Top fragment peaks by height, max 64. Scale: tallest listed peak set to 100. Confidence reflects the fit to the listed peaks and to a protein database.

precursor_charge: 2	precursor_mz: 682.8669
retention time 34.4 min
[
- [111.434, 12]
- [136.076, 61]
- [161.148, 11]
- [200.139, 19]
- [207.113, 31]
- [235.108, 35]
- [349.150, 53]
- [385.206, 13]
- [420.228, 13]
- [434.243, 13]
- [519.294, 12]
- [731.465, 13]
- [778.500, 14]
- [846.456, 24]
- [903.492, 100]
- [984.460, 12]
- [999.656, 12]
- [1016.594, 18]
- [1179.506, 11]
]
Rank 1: YANIGDVIVCAVK, 90%
Molecular formula: C61H101N15O18S
Monoisotopic mass: 1363.7170 Da
Mass error: +1.7 ppm
Explained intensity: 71%
Cleavages seen: 5 of 12
Species: Eubacterium maltosivorans
Order not shown by the fragments: Y1-A2, G5-I8, C10-K13
Explained peaks:
[
- [111.434, 12] <?>
- [136.076, 61] <imm(Y)>
- [161.148, 11] <?>
- [200.139, 19] <?>
- [207.113, 31] <a2>
- [235.108, 35] <b2>
- [349.150, 53] <b3>
- [385.206, 13] <int(IGDV)>
- [420.228, 13] <y4>
- [434.243, 13] <?>
- [519.294, 12] <y5>
- [731.465, 13] <?>
- [778.500, 14] <?>
- [846.456, 24] <?>
- [903.492, 100] <y9>
- [984.460, 12] <?>
- [999.656, 12] <?>
- [1016.594, 18] <y10>
- [1179.506, 11] <?>
]

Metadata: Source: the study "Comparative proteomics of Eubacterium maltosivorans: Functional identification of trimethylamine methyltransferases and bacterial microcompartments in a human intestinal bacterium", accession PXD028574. The biological material was derived from Eubacterium maltosivorans. Cell pellets were sonicated, reduced (DTT), denatured (urea), alkylated (acrylamide), cleaned up by PAC on speedbeads, trypsin-digested overnight; peptides analysed by nanoLC-MS/MS on an Orbitrap Exploris 480. Sample details: material: cells; medium: basal medium with 2.5 g/L peptone and 2.5 g/L yeast extract; time: late exponential phase. Proteolysis: trypsin. Tandem mass spectra were obtained on Orbitrap Exploris 480 by means of HCD fragmentation.